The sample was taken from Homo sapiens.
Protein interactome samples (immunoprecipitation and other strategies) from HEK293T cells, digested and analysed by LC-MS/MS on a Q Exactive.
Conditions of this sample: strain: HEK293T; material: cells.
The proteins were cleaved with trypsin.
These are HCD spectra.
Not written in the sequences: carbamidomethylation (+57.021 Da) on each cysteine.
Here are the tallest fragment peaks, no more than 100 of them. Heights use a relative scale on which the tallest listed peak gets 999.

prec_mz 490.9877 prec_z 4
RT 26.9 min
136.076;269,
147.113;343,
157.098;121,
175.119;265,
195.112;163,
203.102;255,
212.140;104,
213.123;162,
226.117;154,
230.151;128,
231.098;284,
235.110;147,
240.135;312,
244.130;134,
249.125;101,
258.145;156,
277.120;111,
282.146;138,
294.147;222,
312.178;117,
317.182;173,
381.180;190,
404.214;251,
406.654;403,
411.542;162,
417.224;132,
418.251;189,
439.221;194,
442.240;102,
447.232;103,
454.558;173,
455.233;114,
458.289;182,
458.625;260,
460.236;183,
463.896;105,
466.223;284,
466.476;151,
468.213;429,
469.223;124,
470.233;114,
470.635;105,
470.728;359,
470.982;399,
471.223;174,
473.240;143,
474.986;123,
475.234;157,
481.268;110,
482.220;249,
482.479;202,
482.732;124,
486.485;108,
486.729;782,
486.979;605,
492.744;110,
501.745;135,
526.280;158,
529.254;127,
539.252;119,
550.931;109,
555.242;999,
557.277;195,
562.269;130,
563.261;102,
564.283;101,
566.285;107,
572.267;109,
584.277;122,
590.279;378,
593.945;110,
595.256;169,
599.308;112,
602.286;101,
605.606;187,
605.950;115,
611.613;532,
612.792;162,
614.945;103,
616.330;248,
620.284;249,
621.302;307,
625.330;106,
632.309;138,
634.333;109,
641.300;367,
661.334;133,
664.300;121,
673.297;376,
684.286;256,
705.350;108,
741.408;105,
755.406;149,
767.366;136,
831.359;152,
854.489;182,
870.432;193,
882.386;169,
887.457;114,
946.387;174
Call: KTEEKGVDKDFESSSM(+15.99)K
Confidence: almost certain
Next best: none found
Mods: oxidation on M16
Elemental formula: C81H133N21O33S
Theoretical neutral mass: 1959.9095 Da
Precursor error: +6.2 ppm
Matched intensity: 44%
Cleavages seen: 13 of 16
Source protein: E3 ubiquitin-protein ligase RBBP6 (RBBP6, Q7Z6E9)
Residues: 1150-1166
Species: Homo sapiens
Residues the ladder does not order: E3-K5, G6-V7
Peak annotations: 147.11 [y1]; 212.14 [b2-H2O]; 213.12 [b2-NH3]; 230.15 [b2]; 258.15 [b7^3]; 277.12 [y2-NH3]; 294.15 [y2]; 317.18 [y3-CH4SO]; 381.18 [y3]; 404.21 [y4-CH4SO]; 468.21 [y4]; 474.99 [precursor-CH4SO^4]; 475.23 [precursor-CH4SO^4 13C]; 486.49 [precursor-H2O^4]; 486.73 [precursor-NH3^4]; 486.98 [precursor-NH3^4 13C]; 555.24 [y5]; 557.28 [b10-NH3^2]; 563.26 [y10-CH4SO^2]; 595.26 [y10^2]; 599.31 [b5-NH3]; 605.61 [b16^3]; 611.61 [y16^3]; 616.33 [b5]; 620.28 [y6-CH4SO]; 641.30 [y12-CH4SO^2]; 664.30 [y12-H2O^2]; 673.30 [y12^2]; 684.29 [y6]; 831.36 [y7]; 870.43 [b8-NH3]; 882.39 [y8-CH4SO]; 887.46 [b8]; 946.39 [y8]